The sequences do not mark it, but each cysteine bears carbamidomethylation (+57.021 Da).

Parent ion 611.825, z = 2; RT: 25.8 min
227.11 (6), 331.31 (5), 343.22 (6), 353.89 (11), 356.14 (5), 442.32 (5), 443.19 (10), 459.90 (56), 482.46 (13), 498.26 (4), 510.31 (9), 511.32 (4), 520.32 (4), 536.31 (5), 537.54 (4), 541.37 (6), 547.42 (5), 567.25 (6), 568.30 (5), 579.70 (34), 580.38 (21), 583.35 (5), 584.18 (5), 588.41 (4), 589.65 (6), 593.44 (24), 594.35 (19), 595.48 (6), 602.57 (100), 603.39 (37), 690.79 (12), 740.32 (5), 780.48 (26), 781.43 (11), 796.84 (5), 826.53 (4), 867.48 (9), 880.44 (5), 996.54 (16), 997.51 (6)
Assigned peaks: y3 (343.22); y4 (442.32); y5 (541.37); y8 (780.48); y9 (867.48); y10 (996.54); b2 (227.11); b3 (356.14); b4 (443.19); b8 (781.43); b9 (880.44); a6 (583.35); parent-H2O++ (602.57); y10 13C (997.51)
Hits:
1) PEESPAAVVAPR, 0.99
Monoisotopic mass: 1221.6354 Da
Cleavages seen: 6 of 11
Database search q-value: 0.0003
Measured neutral mass: 1221.635 Da
Order not fixed by the main ion series: P1-E2, P5-A7, A10-R12

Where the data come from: MS instrument: Orbitrap Fusion ETD | fragmentation: CID. Fragment masses are of low resolution, good to about 0.5 m/z. Origin: chemical peptide synthesis.